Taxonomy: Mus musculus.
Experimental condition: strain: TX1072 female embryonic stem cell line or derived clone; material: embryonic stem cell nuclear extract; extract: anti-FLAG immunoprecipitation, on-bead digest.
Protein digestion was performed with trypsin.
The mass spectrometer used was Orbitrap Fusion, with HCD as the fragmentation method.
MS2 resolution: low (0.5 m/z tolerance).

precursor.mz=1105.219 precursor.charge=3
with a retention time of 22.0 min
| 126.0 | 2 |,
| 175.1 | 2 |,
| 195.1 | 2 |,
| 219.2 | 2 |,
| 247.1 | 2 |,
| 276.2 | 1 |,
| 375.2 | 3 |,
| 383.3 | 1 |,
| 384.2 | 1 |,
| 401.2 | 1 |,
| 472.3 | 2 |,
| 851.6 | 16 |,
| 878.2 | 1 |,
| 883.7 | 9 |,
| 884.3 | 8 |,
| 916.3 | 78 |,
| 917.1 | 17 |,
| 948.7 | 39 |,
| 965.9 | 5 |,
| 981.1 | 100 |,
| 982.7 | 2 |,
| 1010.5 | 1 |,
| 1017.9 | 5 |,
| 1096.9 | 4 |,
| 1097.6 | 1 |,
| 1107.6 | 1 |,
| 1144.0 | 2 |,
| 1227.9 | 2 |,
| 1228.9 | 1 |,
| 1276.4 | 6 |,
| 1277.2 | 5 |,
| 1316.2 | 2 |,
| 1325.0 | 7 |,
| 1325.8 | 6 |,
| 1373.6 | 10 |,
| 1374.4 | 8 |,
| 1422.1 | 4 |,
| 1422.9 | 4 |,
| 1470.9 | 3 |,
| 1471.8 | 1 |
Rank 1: VFQPPPPPPAPSGDGATEKERGPGGQQPPQHR
Assignment confidence: 90%
Mods: none
Elemental formula: C145H221N45O45
From protein: Neurabin-2 (Ppp1r9b, Q6R891)
Residues the ladder does not order: V1-F2, P7-A10, P11-D14, G15-H31
Peak identities:
175.1: y1
219.2: a2
247.1: b2
375.2: b3
472.3: b4
883.7: y26 3+
916.3: y27 3+
965.9: y18 2+
1144.0: y22 2+
1325.0: y26 2+
1373.6: y27 2+
1422.1: y28 2+